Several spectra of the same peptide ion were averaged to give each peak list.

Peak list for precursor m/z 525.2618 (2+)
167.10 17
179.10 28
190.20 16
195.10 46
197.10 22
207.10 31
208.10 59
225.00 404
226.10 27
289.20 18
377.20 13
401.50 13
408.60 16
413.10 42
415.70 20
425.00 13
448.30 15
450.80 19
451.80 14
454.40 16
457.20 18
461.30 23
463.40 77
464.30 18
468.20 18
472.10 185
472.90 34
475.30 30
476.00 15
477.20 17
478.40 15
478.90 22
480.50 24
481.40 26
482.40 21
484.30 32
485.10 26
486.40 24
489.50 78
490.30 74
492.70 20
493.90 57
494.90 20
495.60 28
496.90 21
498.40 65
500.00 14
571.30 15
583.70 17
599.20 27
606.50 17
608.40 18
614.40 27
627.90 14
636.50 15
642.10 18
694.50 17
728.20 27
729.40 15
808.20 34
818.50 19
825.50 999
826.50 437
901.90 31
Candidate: SHPNYLYR
Confidence: 0.98
Modifications: none; Calculated monoisotopic mass: 1048.5090 Da; Explained intensity: 55%; Cleavages seen: 4 of 7; Order not shown by the fragments: S1-H2, L6-R8
Assigned peaks: 197.10 a2, 207.10 b2-H2O, 225.00 b2, 599.20 b5, 614.40 y4, 728.20 y5, 825.50 y6, 826.50 y6 13C

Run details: Taxon: Schizosaccharomyces pombe. The data were collected using CID fragmentation. The fragment scans are low resolution (about ±0.5 m/z).